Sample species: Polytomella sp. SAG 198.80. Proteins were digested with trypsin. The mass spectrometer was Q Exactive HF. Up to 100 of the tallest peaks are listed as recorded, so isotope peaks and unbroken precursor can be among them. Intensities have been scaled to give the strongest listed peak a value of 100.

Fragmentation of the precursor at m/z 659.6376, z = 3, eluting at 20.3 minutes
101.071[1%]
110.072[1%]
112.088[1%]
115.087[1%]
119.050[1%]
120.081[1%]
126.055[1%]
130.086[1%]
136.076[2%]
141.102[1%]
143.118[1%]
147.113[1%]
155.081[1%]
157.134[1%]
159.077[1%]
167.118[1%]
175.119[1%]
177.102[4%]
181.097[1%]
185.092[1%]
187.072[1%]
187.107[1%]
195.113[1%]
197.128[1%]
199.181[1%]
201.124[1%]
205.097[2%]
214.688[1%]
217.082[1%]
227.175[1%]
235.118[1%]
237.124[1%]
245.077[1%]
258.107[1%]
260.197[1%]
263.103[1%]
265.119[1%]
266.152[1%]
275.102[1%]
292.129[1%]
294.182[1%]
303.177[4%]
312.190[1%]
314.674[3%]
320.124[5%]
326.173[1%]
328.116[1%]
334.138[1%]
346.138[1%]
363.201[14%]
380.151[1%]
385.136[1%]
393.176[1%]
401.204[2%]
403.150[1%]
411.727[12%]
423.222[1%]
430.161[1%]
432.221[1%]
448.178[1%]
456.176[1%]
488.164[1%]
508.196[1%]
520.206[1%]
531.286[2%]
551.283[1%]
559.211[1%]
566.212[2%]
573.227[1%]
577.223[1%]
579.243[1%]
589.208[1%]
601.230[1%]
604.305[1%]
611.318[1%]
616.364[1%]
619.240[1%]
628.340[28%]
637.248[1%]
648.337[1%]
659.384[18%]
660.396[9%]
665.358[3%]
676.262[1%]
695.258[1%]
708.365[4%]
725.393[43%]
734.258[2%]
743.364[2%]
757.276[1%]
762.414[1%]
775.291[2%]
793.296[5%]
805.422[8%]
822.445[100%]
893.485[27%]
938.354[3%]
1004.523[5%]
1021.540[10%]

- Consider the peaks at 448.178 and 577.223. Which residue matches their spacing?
  The gap amounts to 129.045; the matching residue is glutamate (E) at residue mass 129.043.

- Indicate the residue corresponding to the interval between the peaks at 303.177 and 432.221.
  Spacing 129.044 -> glutamate (E), residue mass 129.043.

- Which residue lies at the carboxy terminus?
  Arginine (R)

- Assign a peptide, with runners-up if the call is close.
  {"GFDAGEDTYQAPPPVEQR": "99%"}

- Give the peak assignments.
  101.071 [immonium Q] | 112.088 [immonium R-NH3] | 120.081 [immonium F] | 136.076 [immonium Y] | 159.077 [int DA-CO] | 167.118 [int PP-CO] | 175.119 [y1] | 177.102 [a2] | 187.072 [int DA] | 195.113 [int PP] | 197.128 [int PV] | 205.097 [b2] | 217.082 [int DT] | 237.124 [int TY-CO] | 245.077 [int ED] | 258.107 [int EQ] | 263.103 [int FD] | 265.119 [int TY] | 292.129 [a3] | 294.182 [int PPV] | 303.177 [y2] | 314.674 [y5++] | 320.124 [b3] | 326.173 [int PVE] | 334.138 [int FDA] | 363.201 [y6++] | 393.176 [int TYQ] | 411.727 [y7++] | 423.222 [int PPVE] | 432.221 [y3] | 448.178 [b5] | 531.286 [y4] | 551.283 [int PPVEQ] | 559.211 [b6-H2O] | 577.223 [b6] | 611.318 [y5-NH3] | 628.340 [y5] | 648.337 [int PPPVEQ] | 708.365 [y6-NH3] | 725.393 [y6] | 775.291 [b8-H2O] | 793.296 [b8] | 805.422 [y7-NH3] | 822.445 [y7] | 893.485 [y8] | 938.354 [b9-H2O] | 1004.523 [y9-NH3] | 1021.540 [y9]

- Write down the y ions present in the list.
  y1, y2, y3, y4, y5, y6, y7, y8 and y9.

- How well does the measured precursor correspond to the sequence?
  We calculate m/z 659.6377, so the error is -0.1 ppm.